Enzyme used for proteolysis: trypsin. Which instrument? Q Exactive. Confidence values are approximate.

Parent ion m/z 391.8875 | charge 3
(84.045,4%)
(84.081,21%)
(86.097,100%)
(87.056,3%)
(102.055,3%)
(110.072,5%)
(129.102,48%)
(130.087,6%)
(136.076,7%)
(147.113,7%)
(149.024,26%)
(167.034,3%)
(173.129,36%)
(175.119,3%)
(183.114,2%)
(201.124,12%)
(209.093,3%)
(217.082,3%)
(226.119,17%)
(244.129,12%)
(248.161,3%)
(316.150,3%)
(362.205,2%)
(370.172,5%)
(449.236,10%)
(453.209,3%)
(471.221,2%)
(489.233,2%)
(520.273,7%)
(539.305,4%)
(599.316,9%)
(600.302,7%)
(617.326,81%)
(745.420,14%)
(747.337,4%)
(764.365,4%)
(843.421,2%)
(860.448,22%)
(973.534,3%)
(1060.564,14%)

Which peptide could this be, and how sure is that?
ISLDKPASNTK
Confidence: confident, 99%

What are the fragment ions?
- K-NH3 immonium, 84.08
- L/I immonium, 86.10
- N immonium, 87.06
- y1-H2O, 129.10
- y1-NH3, 130.09
- y1, 147.11
- a2, 173.13
- b2-H2O, 183.11
- b2, 201.12
- internal DK, 244.13
- y2, 248.16
- internal SLD, 316.15
- y3, 362.21
- internal PASN, 370.17
- y4, 449.24
- internal PASNT, 471.22
- y5, 520.27
- y6-H2O, 599.32
- y6-NH3, 600.30
- y6, 617.33
- y7, 745.42
- y8-NH3, 843.42
- y8, 860.45
- y9, 973.53
- y10, 1060.56

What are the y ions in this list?
y1, y2, y3, y4, y5, y6, y7, y8, y9 and y10.

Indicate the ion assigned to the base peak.
The signal at m/z 86.097 corresponds to L/I immonium, namely the immonium ion of leucine or isoleucine.

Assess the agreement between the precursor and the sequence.
We calculate m/z 391.8873, so the error is +0.5 ppm.

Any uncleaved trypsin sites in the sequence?
Count: 0.